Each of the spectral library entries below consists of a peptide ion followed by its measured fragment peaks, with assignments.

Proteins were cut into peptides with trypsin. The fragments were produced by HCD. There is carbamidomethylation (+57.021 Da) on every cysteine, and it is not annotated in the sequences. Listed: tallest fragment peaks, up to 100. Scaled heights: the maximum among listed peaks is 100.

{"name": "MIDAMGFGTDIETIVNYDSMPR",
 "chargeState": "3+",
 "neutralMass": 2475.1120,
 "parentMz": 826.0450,
 "mz_array": [172.115, 173.092, 175.119, 183.149, 185.092, 185.165, 187.144, 201.123, 213.160, 215.086, 215.140, 217.137, 228.134, 229.118, 233.095, 242.150, 243.080, 245.078, 245.132, 255.146, 258.145, 268.166, 272.172, 276.155, 316.129, 326.172, 358.107, 358.159, 360.157, 375.224, 376.117, 392.183, 403.210, 421.172, 431.196, 454.234, 466.240, 472.240, 478.201, 486.238, 490.246, 521.173, 553.270, 562.239, 565.250, 583.286, 588.334, 605.275, 625.320, 646.316, 684.317, 686.311, 703.356, 718.281, 754.321, 754.825, 766.322, 768.334, 786.380, 786.864, 787.368, 803.357, 810.852, 811.380, 813.353, 834.399, 843.392, 851.917, 852.422, 865.361, 882.376, 893.358, 898.374, 912.426, 917.489, 940.440, 981.448, 1011.472, 1025.517, 1039.423, 1052.445, 1079.522, 1087.539, 1094.529, 1095.547, 1151.549, 1153.561, 1156.550, 1180.571, 1181.556, 1195.580, 1311.641, 1324.593, 1325.633, 1326.635, 1364.582, 1461.696, 1589.755, 1590.747, 2433.441],
 "intensity_array": [11, 8, 16, 9, 14, 12, 14, 21, 8, 9, 13, 38, 10, 27, 12, 9, 14, 10, 13, 18, 19, 12, 33, 14, 9, 11, 26, 9, 28, 11, 15, 9, 12, 9, 19, 9, 8, 10, 8, 14, 58, 18, 13, 12, 8, 17, 10, 35, 23, 8, 17, 8, 11, 12, 13, 17, 11, 39, 8, 9, 20, 8, 8, 17, 33, 8, 8, 12, 14, 9, 100, 8, 10, 31, 12, 11, 99, 15, 14, 17, 8, 8, 19, 24, 12, 8, 18, 9, 10, 8, 19, 9, 18, 8, 9, 10, 12, 9, 11, 10],
 "assignment": ["", "", "y1", "", "", "", "", "", "", "", "", "a2", "", "", "", "", "", "", "b2", "y2-17", "", "", "y2", "", "", "", "", "internal DIE", "b3", "", "", "", "y3", "internal FGTD", "b4", "", "", "y4-18", "", "", "y4", "", "", "b5", "", "", "", "y5", "", "", "", "", "", "", "", "", "b7", "y6", "", "", "", "", "", "", "", "", "", "", "", "y7-17", "y7", "", "", "", "", "", "y8", "", "", "b10", "", "", "", "y9", "", "", "", "", "", "", "y10", "", "", "", "", "b13-18", "", "", "", ""]}
Reliability: 0.99

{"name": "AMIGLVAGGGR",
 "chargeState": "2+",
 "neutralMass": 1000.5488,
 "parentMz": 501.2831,
 "mz_array": [70.066, 72.082, 76.266, 76.377, 83.061, 84.045, 84.082, 86.097, 88.831, 101.071, 102.055, 104.053, 110.072, 112.087, 115.087, 120.081, 127.087, 127.096, 129.066, 129.103, 136.076, 143.118, 147.112, 158.093, 171.113, 175.090, 175.119, 183.113, 185.165, 186.124, 187.144, 195.076, 197.128, 199.181, 201.123, 203.066, 203.085, 213.087, 213.160, 215.087, 215.114, 215.139, 217.137, 227.175, 231.097, 235.119, 235.144, 239.176, 241.082, 242.150, 243.109, 245.132, 259.093, 270.182, 271.149, 271.175, 272.136, 284.197, 290.145, 297.192, 302.155, 309.673, 316.170, 329.156, 330.148, 341.218, 345.196, 346.184, 354.167, 355.234, 355.272, 373.189, 377.662, 384.230, 393.248, 400.194, 405.172, 410.277, 417.220, 417.276, 450.247, 458.278, 486.275, 499.270, 516.289, 516.366, 518.255, 591.332, 618.334, 629.372, 631.339, 676.352, 686.274, 686.394, 687.511, 724.896, 744.422, 768.445, 799.477, 801.475],
 "intensity_array": [11, 10, 3, 1, 1, 4, 1, 100, 1, 2, 3, 4, 5, 3, 2, 3, 35, 1, 2, 2, 6, 3, 1, 4, 7, 41, 12, 2, 5, 1, 1, 2, 1, 2, 3, 2, 38, 1, 3, 1, 3, 3, 6, 2, 3, 1, 1, 2, 2, 7, 1, 2, 4, 3, 5, 1, 2, 8, 9, 2, 2, 2, 2, 4, 4, 3, 2, 19, 2, 2, 2, 8, 2, 1, 1, 4, 4, 1, 38, 2, 1, 2, 2, 1, 40, 2, 8, 2, 3, 12, 5, 1, 2, 61, 2, 1, 3, 1, 23, 1],
 "assignment": ["", "imm V", "", "", "", "", "", "imm L/I", "", "internal AG-28", "", "imm M", "", "imm R-17", "", "", "", "", "internal AG", "", "", "internal IG-28", "", "y1-17", "internal IG", "a2", "y1", "", "internal LV-28", "", "", "", "", "", "", "", "b2", "", "internal LV", "", "y2-17", "", "internal MI-28", "", "", "", "", "", "", "", "internal AGGG", "internal MI", "", "internal GLV", "", "", "y3-17", "internal IGL", "", "", "internal MIG", "", "b3", "y4-17", "", "internal GLVA", "a4", "y4", "", "", "", "b4", "", "", "", "y5-17", "", "", "y5", "", "", "a5", "b5", "", "y6", "", "", "", "", "y7", "", "", "", "y8", "", "", "", "", "y9", ""]}
Reliability: 0.99

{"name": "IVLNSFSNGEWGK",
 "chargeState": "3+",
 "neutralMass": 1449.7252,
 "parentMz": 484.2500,
 "mz_array": [101.072, 102.038, 102.056, 103.055, 104.053, 110.072, 120.081, 129.066, 129.103, 130.066, 130.087, 132.081, 136.076, 143.118, 147.113, 156.077, 157.061, 159.077, 159.092, 171.113, 172.072, 173.129, 174.088, 175.119, 183.113, 184.072, 185.056, 185.165, 186.124, 187.071, 187.145, 197.129, 199.108, 199.181, 200.140, 201.124, 202.083, 204.135, 207.113, 211.108, 213.160, 217.064, 217.137, 227.103, 227.176, 228.134, 235.108, 242.150, 245.060, 251.151, 255.170, 258.145, 259.105, 263.671, 269.161, 276.065, 282.182, 287.172, 297.156, 301.114, 315.166, 325.116, 326.244, 327.206, 343.127, 345.194, 349.151, 350.220, 371.119, 371.217, 373.190, 374.170, 388.146, 390.214, 396.225, 398.698, 414.235, 417.215, 440.286, 479.248, 499.328, 509.309, 510.304, 519.260, 527.320, 534.270, 570.292, 574.332, 576.277, 609.411, 673.295, 690.320, 699.338, 724.342, 741.432, 759.346, 760.328, 777.353, 796.391, 1011.447],
 "intensity_array": [4, 1, 5, 5, 3, 9, 100, 1, 17, 3, 8, 1, 7, 13, 12, 1, 3, 2, 15, 3, 3, 2, 2, 5, 4, 2, 2, 28, 3, 2, 2, 2, 3, 6, 3, 3, 7, 15, 5, 3, 22, 2, 2, 4, 3, 9, 2, 2, 2, 1, 2, 2, 1, 3, 1, 2, 2, 1, 7, 3, 8, 1, 4, 2, 1, 1, 2, 2, 3, 3, 1, 2, 2, 22, 3, 8, 3, 2, 1, 1, 1, 3, 1, 2, 5, 2, 4, 2, 11, 2, 3, 8, 2, 1, 2, 2, 7, 15, 4, 1],
 "assignment": ["", "", "imm E", "", "", "", "imm F", "", "y1-18", "", "y1-17", "", "", "", "y1", "", "", "internal GE-28", "imm W", "", "internal NG", "", "internal NS-28", "", "", "internal NS-18", "", "a2", "y2-18", "internal GE", "", "", "", "", "internal LN-28", "", "internal NS", "y2", "internal SF-28", "", "b2", "", "", "", "", "internal LN", "internal SF", "", "", "", "", "", "internal SNG", "", "", "", "", "", "internal LNS-18", "internal NGE", "internal LNS", "", "b3", "internal VLN", "", "", "internal NSF", "", "", "", "y3-17", "", "internal SNGE", "y3", "", "", "internal VLNS", "", "b4", "", "", "b5-18", "", "y4", "b5", "", "", "", "y5", "", "y6-17", "y6", "", "", "", "y7-18", "y7-17", "y7", "", "y9"]}
Reliability: 0.99

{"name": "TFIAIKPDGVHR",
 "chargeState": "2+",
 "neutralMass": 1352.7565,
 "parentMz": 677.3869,
 "mz_array": [101.071, 102.055, 102.392, 110.072, 110.285, 110.396, 112.087, 116.071, 120.081, 122.849, 129.103, 129.112, 130.086, 136.076, 147.112, 157.134, 158.092, 159.091, 175.119, 176.107, 177.102, 185.129, 201.124, 221.129, 229.119, 233.165, 242.186, 249.124, 249.163, 252.145, 253.192, 261.091, 261.159, 268.165, 286.176, 295.152, 298.213, 302.117, 302.151, 312.179, 317.186, 320.163, 325.673, 332.198, 340.678, 341.182, 344.197, 360.157, 360.196, 362.208, 375.235, 381.253, 387.242, 389.221, 396.212, 404.726, 405.247, 408.239, 415.235, 430.271, 433.245, 451.244, 461.267, 468.268, 478.242, 496.786, 506.239, 518.339, 536.299, 544.826, 546.332, 553.329, 566.273, 583.295, 620.322, 626.867, 627.368, 634.338, 655.375, 662.344, 663.322, 668.392, 668.881, 680.233, 680.348, 748.420, 789.338, 790.439, 791.422, 808.443, 810.460, 818.462, 921.526, 923.549, 975.556, 976.546, 992.564, 994.584, 1105.648, 1179.669],
 "intensity_array": [3, 2, 2, 9, 2, 2, 1, 1, 11, 1, 46, 1, 2, 4, 2, 5, 2, 1, 27, 2, 2, 8, 1, 68, 1, 4, 10, 87, 1, 3, 1, 4, 4, 2, 3, 3, 2, 1, 2, 3, 3, 3, 2, 5, 1, 2, 4, 1, 2, 51, 5, 1, 1, 1, 2, 9, 4, 1, 9, 1, 41, 2, 3, 47, 1, 8, 3, 2, 1, 1, 4, 15, 2, 3, 3, 3, 4, 2, 1, 3, 5, 2, 3, 1, 100, 1, 1, 2, 4, 50, 3, 1, 29, 3, 2, 1, 37, 3, 15, 2],
 "assignment": ["", "", "", "imm H", "", "", "imm R-17", "", "imm F", "", "", "imm R", "", "", "", "internal IA-28", "y1-17", "", "y1", "", "", "internal IA", "", "a2", "", "internal FI-28", "internal IK", "b2", "", "", "", "", "internal FI", "", "", "y2-17", "internal IAI", "", "", "y2", "", "", "", "internal FIA", "y6^2", "internal KPD", "b3-18", "", "", "b3", "", "", "", "", "y7-17^2", "y7^2", "a4", "", "b4-18", "", "b4", "y4-17", "y8^2", "y4", "", "y9^2", "internal PDGVH", "", "", "", "b5", "y10^2", "y5-17", "y5", "", "y11^2", "y11^2 13C", "", "", "y6-18", "y6-17", "", "", "", "y6", "", "", "y7-18", "y7-17", "y7", "", "", "y8", "", "", "", "y9", "", "y10", ""]}
Reliability: 0.99